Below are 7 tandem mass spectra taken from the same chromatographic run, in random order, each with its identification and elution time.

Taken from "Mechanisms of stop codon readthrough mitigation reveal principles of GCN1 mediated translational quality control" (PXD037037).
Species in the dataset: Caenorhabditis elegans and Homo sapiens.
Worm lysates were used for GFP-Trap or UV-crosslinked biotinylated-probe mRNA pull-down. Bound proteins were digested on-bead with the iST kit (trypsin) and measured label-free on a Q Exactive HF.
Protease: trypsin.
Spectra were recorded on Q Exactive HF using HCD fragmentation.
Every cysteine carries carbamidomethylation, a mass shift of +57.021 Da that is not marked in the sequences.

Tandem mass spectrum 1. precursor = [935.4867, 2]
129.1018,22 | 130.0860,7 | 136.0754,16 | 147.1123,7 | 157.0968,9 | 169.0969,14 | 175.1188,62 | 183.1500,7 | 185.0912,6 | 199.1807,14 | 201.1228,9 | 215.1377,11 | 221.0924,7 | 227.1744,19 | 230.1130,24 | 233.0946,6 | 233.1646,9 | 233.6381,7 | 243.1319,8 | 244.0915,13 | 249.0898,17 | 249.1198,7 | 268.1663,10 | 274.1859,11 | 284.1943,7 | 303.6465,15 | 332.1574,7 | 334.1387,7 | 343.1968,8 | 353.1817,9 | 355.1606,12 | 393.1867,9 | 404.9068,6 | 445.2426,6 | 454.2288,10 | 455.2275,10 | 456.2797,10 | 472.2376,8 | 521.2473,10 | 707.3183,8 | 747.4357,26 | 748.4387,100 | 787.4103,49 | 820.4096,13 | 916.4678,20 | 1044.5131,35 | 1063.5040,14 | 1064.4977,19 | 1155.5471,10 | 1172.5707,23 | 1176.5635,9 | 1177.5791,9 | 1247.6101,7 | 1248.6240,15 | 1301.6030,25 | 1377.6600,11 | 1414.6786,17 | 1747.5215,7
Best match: LITQLEQGAEPWTEVR (confident)
Matched peaks: {"175.1188": "y1", "199.1807": "a2", "227.1744": "b2", "274.1859": "y2", "343.1968": "ITQ internal", "355.1606": "GAEP internal", "456.2797": "b4", "472.2376": "TQLE internal", "787.4103": "y6", "916.4678": "y7", "1044.5131": "y9", "1155.5471": "y10-NH3", "1172.5707": "y10", "1301.6030": "y11", "1414.6786": "y12"}
RT: 88.5 min

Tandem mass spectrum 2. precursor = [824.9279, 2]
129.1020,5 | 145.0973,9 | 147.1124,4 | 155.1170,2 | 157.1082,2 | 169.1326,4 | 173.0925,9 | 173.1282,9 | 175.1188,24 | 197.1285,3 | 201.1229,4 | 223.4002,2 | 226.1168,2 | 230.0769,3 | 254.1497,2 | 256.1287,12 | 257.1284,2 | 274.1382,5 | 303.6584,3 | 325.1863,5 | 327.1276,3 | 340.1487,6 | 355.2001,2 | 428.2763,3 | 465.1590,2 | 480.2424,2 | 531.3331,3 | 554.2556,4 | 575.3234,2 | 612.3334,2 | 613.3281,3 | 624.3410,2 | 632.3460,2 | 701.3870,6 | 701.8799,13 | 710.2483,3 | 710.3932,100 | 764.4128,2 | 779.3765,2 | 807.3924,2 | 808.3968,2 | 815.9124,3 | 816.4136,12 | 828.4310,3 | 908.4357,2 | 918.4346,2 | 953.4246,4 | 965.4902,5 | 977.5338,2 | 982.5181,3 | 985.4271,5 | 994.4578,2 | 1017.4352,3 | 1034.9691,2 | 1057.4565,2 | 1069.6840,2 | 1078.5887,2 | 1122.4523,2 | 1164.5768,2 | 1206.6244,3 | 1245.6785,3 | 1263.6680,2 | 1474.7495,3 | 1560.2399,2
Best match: NDPVGAIHNAESLRR (confident)
Matched peaks: {"157.1082": "y1-H2O", "169.1326": "PV-CO internal", "173.1282": "SL-CO internal", "175.1188": "y1", "197.1285": "PV internal", "201.1229": "SL internal", "230.0769": "b2", "254.1497": "PVG internal", "325.1863": "PVGA internal", "327.1276": "b3", "531.3331": "y4", "554.2556": "b6", "612.3334": "y11++", "701.3870": "y13-H2O++", "701.8799": "y13-NH3++", "710.3932": "y13++", "816.4136": "p-NH3++", "828.4310": "y7-NH3", "918.4346": "b9", "965.4902": "y8-NH3", "982.5181": "y8", "1206.6244": "y11-NH3", "1474.7495": "b14"}
RT: 40.8 min

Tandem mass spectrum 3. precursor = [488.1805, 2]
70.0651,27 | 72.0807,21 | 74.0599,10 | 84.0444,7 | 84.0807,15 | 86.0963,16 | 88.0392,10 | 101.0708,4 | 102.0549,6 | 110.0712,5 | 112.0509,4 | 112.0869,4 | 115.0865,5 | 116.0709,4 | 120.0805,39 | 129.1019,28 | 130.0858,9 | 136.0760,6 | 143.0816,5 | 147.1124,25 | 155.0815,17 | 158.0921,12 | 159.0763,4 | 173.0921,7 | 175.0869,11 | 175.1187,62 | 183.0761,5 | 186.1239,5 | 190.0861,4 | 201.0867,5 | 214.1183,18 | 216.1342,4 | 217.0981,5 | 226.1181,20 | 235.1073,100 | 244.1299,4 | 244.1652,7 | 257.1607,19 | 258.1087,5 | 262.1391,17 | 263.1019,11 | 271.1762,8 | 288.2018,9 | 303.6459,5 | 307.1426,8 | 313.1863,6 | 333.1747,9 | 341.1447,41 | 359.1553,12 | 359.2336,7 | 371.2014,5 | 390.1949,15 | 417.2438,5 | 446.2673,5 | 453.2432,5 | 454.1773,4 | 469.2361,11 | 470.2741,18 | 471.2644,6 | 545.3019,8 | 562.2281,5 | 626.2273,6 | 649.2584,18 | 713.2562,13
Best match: DFSGDM[Oxidation]CK (confident)
Matched peaks: {"84.0807": "imm K-NH3", "88.0392": "a1", "120.0805": "imm F", "129.1019": "y1-H2O", "130.0858": "y1-NH3", "147.1124": "y1", "235.1073": "a2", "263.1019": "b2", "307.1426": "y2", "454.1773": "y3", "562.2281": "y5-CH4SO", "626.2273": "y5", "649.2584": "y6-CH4SO", "713.2562": "y6"}
RT: 15.2 min

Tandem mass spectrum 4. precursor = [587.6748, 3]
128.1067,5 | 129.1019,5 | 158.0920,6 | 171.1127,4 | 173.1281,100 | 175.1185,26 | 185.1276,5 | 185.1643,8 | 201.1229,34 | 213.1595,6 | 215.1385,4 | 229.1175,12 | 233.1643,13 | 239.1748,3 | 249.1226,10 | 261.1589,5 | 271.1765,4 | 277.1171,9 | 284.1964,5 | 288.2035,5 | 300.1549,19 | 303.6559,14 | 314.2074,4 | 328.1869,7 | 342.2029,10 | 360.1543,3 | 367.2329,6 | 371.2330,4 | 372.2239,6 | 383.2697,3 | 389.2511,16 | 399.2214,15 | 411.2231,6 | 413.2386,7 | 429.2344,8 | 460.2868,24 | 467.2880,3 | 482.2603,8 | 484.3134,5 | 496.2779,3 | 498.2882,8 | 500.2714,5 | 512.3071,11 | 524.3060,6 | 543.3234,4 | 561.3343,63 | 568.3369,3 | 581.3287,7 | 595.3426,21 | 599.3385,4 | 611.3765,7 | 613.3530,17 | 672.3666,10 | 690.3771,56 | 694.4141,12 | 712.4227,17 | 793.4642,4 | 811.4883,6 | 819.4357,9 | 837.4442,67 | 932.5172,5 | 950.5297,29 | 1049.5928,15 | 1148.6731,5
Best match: TVLDLAVVLFETATLR (confident)
Matched peaks: {"158.0920": "y1-NH3", "171.1127": "AV internal", "173.1281": "a2", "175.1185": "y1", "185.1276": "LA internal", "185.1643": "VL-CO internal", "201.1229": "b2", "213.1595": "VL internal", "215.1385": "TL internal", "229.1175": "LD internal", "233.1643": "LF-CO internal", "249.1226": "FE-CO internal", "261.1589": "LF internal", "271.1765": "y2-NH3", "277.1171": "FE internal", "284.1964": "LAV internal", "288.2035": "y2", "300.1549": "DLA internal", "314.2074": "b3", "328.1869": "VLD internal", "342.2029": "LDL internal", "372.2239": "y3-NH3", "389.2511": "y3", "399.2214": "DLAV internal", "411.2231": "b4-H2O", "413.2386": "LDLA internal", "429.2344": "b4", "460.2868": "y4", "524.3060": "b5-H2O", "543.3234": "y5-H2O", "561.3343": "y5", "595.3426": "b6-H2O", "613.3530": "b6", "672.3666": "y6-H2O", "690.3771": "y6", "694.4141": "b7-H2O", "712.4227": "b7", "811.4883": "b8", "819.4357": "y7-H2O", "837.4442": "y7", "932.5172": "y8-H2O", "950.5297": "y8", "1049.5928": "y9", "1148.6731": "y10"}
RT: 134.8 min

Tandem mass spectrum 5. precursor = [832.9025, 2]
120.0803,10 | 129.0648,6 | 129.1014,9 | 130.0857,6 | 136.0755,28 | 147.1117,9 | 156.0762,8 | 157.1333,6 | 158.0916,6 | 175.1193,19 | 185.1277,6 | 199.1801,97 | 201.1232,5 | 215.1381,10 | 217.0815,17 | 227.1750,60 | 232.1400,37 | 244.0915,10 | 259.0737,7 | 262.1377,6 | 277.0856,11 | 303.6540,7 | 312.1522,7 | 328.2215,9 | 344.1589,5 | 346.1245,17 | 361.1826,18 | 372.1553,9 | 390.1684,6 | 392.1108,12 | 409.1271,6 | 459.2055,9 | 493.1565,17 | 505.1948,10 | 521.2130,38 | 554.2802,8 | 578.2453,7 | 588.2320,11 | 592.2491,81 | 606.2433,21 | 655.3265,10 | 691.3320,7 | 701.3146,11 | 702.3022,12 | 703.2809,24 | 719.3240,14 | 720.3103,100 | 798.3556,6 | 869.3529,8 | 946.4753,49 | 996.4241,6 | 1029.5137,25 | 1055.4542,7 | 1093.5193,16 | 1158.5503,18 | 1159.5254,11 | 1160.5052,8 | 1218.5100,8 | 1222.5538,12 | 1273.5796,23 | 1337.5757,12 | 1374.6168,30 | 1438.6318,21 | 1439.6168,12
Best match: ILTDEM[Oxidation]LLQACEGR (confident)
Matched peaks: {"158.0916": "y1-NH3", "175.1193": "y1", "199.1801": "a2", "215.1381": "LT internal", "217.0815": "TD internal", "227.1750": "b2", "232.1400": "y2", "259.0737": "EM[Oxidation]-H2O internal", "277.0856": "EM[Oxidation] internal", "328.2215": "b3", "344.1589": "y3-NH3", "346.1245": "TDE internal", "361.1826": "y3", "372.1553": "EM[Oxidation]L-H2O internal", "390.1684": "EM[Oxidation]L internal", "392.1108": "DEM[Oxidation] internal", "459.2055": "LTDE internal", "493.1565": "TDEM[Oxidation] internal", "505.1948": "DEM[Oxidation]L internal", "521.2130": "y4", "554.2802": "b5-H2O", "592.2491": "y5", "655.3265": "b6-CH4SO", "691.3320": "a6", "701.3146": "b6-H2O", "702.3022": "y6-H2O", "703.2809": "y6-NH3", "719.3240": "b6", "720.3103": "y6", "946.4753": "y8", "1029.5137": "y9-CH4SO", "1093.5193": "y9", "1158.5503": "y10-CH4SO", "1222.5538": "y10", "1273.5796": "y11-CH4SO", "1337.5757": "y11", "1438.6318": "y12"}
RT: 70.0 min

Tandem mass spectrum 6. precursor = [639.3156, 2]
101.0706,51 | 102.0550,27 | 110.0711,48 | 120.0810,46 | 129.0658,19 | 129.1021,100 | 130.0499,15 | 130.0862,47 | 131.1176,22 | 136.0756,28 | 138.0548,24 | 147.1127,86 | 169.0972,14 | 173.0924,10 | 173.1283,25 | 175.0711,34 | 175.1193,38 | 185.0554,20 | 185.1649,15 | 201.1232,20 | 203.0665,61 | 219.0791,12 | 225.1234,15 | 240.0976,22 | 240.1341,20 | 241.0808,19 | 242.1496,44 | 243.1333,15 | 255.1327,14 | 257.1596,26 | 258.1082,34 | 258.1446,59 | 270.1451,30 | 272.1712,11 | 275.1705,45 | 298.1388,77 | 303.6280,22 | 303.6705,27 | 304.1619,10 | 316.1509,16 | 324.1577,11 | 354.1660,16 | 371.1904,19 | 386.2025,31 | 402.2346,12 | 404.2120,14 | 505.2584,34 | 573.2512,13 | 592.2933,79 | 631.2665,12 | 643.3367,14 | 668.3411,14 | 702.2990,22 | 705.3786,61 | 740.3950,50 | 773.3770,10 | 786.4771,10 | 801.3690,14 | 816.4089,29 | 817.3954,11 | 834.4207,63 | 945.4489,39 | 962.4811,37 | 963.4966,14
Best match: DSLQELSTEQK (confident)
Matched peaks: {"101.0706": "imm Q", "102.0550": "imm E", "129.1021": "y1-H2O", "130.0862": "y1-NH3", "147.1127": "y1", "173.1283": "SL-CO internal", "175.0711": "a2", "185.0554": "b2-H2O", "201.1232": "SL internal", "203.0665": "b2", "225.1234": "EL-H2O internal", "240.0976": "QE-H2O internal", "242.1496": "LQ internal", "243.1333": "EL internal", "257.1596": "y2-H2O", "258.1082": "QE internal", "258.1446": "y2-NH3", "275.1705": "y2", "298.1388": "b3-H2O", "316.1509": "b3", "371.1904": "LQE internal", "386.2025": "y3-H2O", "404.2120": "y3", "505.2584": "y4", "573.2512": "b5", "592.2933": "y5", "705.3786": "y6", "773.3770": "b7", "816.4089": "y7-H2O", "817.3954": "y7-NH3", "834.4207": "y7", "945.4489": "y8-NH3", "962.4811": "y8"}
RT: 40.6 min

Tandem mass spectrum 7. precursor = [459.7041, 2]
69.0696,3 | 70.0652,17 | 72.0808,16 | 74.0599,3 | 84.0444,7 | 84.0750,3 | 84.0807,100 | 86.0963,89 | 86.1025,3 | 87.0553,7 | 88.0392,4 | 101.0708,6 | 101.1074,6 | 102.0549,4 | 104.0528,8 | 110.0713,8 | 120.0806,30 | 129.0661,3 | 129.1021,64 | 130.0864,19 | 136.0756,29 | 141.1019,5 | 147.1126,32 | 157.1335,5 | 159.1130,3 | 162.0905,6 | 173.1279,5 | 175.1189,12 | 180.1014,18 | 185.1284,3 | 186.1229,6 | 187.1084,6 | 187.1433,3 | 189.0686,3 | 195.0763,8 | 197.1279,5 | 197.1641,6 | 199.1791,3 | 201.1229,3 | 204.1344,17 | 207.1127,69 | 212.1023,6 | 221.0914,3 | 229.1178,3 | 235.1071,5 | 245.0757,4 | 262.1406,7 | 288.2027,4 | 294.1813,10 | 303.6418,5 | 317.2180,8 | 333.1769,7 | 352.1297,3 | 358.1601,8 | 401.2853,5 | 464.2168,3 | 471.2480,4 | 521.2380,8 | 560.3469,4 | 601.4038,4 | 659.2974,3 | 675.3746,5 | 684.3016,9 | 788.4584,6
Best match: SFYGMADK (confident)
Matched peaks: {"84.0807": "imm K-NH3", "88.0392": "imm D", "101.1074": "imm K", "104.0528": "imm M", "120.0806": "imm F", "129.1021": "y1-H2O", "130.0864": "y1-NH3", "136.0756": "imm Y", "147.1126": "y1", "207.1127": "a2", "235.1071": "b2", "262.1406": "y2", "333.1769": "y3", "352.1297": "YGM internal", "464.2168": "y4", "521.2380": "y5", "684.3016": "y6"}
RT: 39.0 min